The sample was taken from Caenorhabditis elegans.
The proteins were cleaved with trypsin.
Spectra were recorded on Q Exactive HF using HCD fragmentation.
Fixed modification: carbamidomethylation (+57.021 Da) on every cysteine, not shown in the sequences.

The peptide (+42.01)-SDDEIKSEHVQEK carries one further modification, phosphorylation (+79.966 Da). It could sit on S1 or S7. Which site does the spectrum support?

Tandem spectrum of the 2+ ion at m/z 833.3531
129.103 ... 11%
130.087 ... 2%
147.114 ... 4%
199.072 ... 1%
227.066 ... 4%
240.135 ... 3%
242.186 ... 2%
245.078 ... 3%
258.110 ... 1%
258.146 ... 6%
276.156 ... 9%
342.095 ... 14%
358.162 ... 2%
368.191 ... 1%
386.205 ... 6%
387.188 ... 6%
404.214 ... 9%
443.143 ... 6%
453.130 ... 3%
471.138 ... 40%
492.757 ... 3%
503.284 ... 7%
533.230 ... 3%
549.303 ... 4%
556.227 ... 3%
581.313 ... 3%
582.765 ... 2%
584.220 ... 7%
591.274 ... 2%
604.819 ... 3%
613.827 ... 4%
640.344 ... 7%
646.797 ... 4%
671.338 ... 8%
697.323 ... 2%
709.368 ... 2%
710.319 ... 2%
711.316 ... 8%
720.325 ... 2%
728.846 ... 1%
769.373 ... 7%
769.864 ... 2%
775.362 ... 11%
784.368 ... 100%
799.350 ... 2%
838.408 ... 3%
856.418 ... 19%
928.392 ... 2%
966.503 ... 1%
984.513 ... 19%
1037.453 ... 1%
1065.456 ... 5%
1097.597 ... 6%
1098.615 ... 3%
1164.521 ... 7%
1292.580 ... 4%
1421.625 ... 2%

The site that agrees with y11²⁺ at 671.338, y7 at 856.418 and y8 at 984.513 is S1 and not S7. With the modification at S1, the peptide reads (+42.01)-S(+79.97)DDEIKSEHVQEK.

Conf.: secure
Assignments: 129.103 y1-H2O; 130.087 y1-NH3; 147.114 y1; 227.066 b2-H3PO4; 242.186 internal IK; 245.078 internal DE; 258.110 internal QE; 258.146 y2-H2O; 276.156 y2; 342.095 b3-H3PO4; 358.162 internal DEI; 386.205 y3-H2O; 387.188 y3-NH3; 404.214 y3; 471.138 b4-H3PO4; 492.757 y8²⁺; 503.284 y4; 533.230 b9-H3PO4²⁺; 549.303 y9²⁺; 582.765 b10-H3PO4²⁺; 584.220 b5-H3PO4; 604.819 y10-H2O²⁺; 613.827 y10²⁺; 640.344 y5; 646.797 b11-H3PO4²⁺; 671.338 y11²⁺; 711.316 b12-H3PO4²⁺; 728.846 y12²⁺; 784.368 precursor-H3PO4²⁺; 799.350 b7-H3PO4; 838.408 y7-H2O; 856.418 y7; 928.392 b8-H3PO4; 966.503 y8-H2O; 984.513 y8; 1065.456 b9-H3PO4; 1097.597 y9; 1164.521 b10-H3PO4; 1292.580 b11-H3PO4; 1421.625 b12-H3PO4